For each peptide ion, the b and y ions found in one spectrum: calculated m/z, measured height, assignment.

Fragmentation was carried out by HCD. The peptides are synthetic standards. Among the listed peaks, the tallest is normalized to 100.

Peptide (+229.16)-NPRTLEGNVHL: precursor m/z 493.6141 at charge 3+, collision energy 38
556.307 100 <b8^2+>
605.841 23 <b9^2+>
269.161 17 <y2>
1111.606 10 <b8>
499.285 9 <b7^2+>
344.213 6 <b1>
470.774 5 <b6^2+>
132.102 2 <y1>
299.187 2 <b3^2+>
406.253 1 <b5^2+>
539.294 1 <y5>
674.370 1 <b10^2+>

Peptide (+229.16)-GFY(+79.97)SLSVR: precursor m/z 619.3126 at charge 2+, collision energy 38
175.119 100 <y1>
274.187 20 <y2>
764.322 19 <b4>
361.219 17 <y3>
287.192 15 <b1>
434.260 12 <b2>
877.406 11 <b5>
561.336 8 <y5>
677.290 8 <b3>
964.438 7 <b6>
474.303 4 <y4>
951.434 4 <y7>
804.365 3 <y6>
476.220 1 <y7^2+>

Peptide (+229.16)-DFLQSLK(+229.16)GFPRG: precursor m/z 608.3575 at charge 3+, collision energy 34
345.197 100 <b1>
739.938 95 <y11^2+>
747.940 95 <b9^2+>
674.405 90 <b8^2+>
645.895 65 <b7^2+>
492.266 55 <b2>
605.350 55 <b3>
329.193 30 <y3>
533.283 30 <y5>
545.832 30 <y8^2+>
609.861 30 <y9^2+>
666.404 30 <y10^2+>
733.408 25 <b4>
820.440 20 <b5>
445.774 15 <y6^2+>
502.316 15 <y7^2+>
476.262 10 <y4>
890.541 10 <y6>
1090.657 10 <y8>
933.524 5 <b6>
1218.716 5 <y9>

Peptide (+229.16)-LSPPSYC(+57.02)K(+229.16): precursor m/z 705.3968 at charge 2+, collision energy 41
980.507 100 <y6>
343.254 93 <b1>
430.286 79 <b2>
883.455 70 <y5>
376.276 39 <y1>
536.306 39 <y2>
1067.539 38 <y7>
699.370 32 <y3>
490.757 28 <y6^2+>
786.402 28 <y4>
442.231 15 <y5^2+>
711.424 7 <b5>
874.487 5 <b6>
527.339 4 <b3>
1034.518 2 <b7>

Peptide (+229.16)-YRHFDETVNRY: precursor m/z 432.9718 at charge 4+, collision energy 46
474.748 100 <b5^2+>
452.225 86 <y3>
549.335 40 <b2>
551.294 31 <y4>
275.171 30 <b2^2+>
343.700 24 <b3^2+>
393.234 17 <b1>
417.235 14 <b4^2+>
338.182 12 <y2>
316.835 7 <b5^3+>
539.269 7 <b6^2+>
182.081 6 <y1>
652.341 6 <y5>
948.489 4 <b5>
686.394 3 <b3>

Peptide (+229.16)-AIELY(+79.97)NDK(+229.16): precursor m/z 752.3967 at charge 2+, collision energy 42
301.207 100 <b1>
376.276 93 <y1>
543.334 68 <b3>
414.291 45 <b2>
656.418 25 <b4>
605.346 16 <y3>
491.303 14 <y2>
1128.518 10 <b7>
848.375 8 <y4>
961.459 8 <y5>
899.448 7 <b5>
602.297 5 <y7^2+>
1013.491 5 <b6>
1203.586 3 <y7>

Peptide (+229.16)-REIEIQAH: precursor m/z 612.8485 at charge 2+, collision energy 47
156.077 100 <y1>
757.441 33 <b4>
379.224 28 <b4^2+>
227.114 13 <y2>
998.583 10 <b6>
499.795 8 <b6^2+>
386.271 7 <b1>
628.398 7 <b3>
870.525 7 <b5>

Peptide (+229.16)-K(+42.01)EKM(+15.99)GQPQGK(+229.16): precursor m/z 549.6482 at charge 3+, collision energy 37
658.409 100 <y4>
433.297 59 <y2>
329.708 39 <y4^2+>
561.356 21 <y3>
657.413 15 <b3>
376.276 13 <y1>
329.210 12 <b3^2+>
529.318 11 <b2>
495.268 8 <b6^2+>
495.766 7 <y7^2+>
402.728 6 <b4^2+>
989.529 6 <b6>
431.239 5 <b5^2+>
990.524 5 <y7>
400.276 4 <b1>
281.182 3 <y3^2+>
861.470 3 <b5>
422.248 2 <y6^2+>
843.489 2 <y6>

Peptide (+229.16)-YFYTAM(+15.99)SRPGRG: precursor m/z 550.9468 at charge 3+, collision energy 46
540.302 100 <b2>
393.234 79 <b1>
386.215 71 <y4>
703.365 39 <b3>
804.413 18 <b4>
271.662 17 <y5^2+>
315.178 10 <y6^2+>
289.162 6 <y3>
875.450 6 <b5>
193.611 4 <y4^2+>
542.316 4 <y5>
629.348 4 <y6>
232.140 3 <y2>